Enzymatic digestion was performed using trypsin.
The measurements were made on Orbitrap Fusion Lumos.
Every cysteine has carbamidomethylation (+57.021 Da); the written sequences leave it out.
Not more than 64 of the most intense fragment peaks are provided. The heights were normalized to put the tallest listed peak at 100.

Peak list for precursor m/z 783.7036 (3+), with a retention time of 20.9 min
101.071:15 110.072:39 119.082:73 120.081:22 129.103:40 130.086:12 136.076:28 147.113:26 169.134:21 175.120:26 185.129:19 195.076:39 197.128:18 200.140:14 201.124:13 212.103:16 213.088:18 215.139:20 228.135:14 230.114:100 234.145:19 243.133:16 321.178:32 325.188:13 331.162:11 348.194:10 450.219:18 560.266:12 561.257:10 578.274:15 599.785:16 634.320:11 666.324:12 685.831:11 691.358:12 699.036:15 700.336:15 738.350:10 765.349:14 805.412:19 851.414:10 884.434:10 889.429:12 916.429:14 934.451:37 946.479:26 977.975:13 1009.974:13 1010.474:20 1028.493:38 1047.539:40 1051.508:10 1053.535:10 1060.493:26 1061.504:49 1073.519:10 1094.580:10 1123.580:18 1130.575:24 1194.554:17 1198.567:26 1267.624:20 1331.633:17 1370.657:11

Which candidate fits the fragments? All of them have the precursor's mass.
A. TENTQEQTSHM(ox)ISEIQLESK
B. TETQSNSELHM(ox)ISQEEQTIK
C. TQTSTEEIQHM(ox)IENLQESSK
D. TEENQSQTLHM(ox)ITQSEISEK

Select C (TQTSTEEIQHM(ox)IENLQESSK).

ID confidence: 99%
Peaks accounted for: 147.113 (y1), 234.145 (y2), 321.178 (y3), 450.219 (y4), 578.274 (y5), 691.358 (y6), 805.412 (y7), 934.451 (y8), 1047.539 (y9), 1194.554 (y10), 1331.633 (y11), 666.324 (y11 2+), 851.414 (y14 2+), 1009.974 (y17 2+), 1060.493 (y18 2+), 230.114 (b2), 331.162 (b3), 129.103 (y1-H2O), 130.086 (y1-NH3), 560.266 (y5-H2O), 561.257 (y5-NH3), 916.429 (y8-H2O), 1130.575 (y10-CH4SO), 1267.624 (y11-CH4SO), 634.320 (y11-CH4SO 2+), 977.975 (y17-CH4SO 2+), 1028.493 (y18-CH4SO 2+), 1051.508 (y18-H2O 2+), 212.103 (b2-H2O), 213.088 (b2-NH3), 200.140 (int. NL-CO), 215.139 (int. EI-CO), 228.135 (int. NL), 243.133 (int. EI), 101.071 (imm. Q), 110.072 (imm. H), 1010.474 (y17 2+ isotope)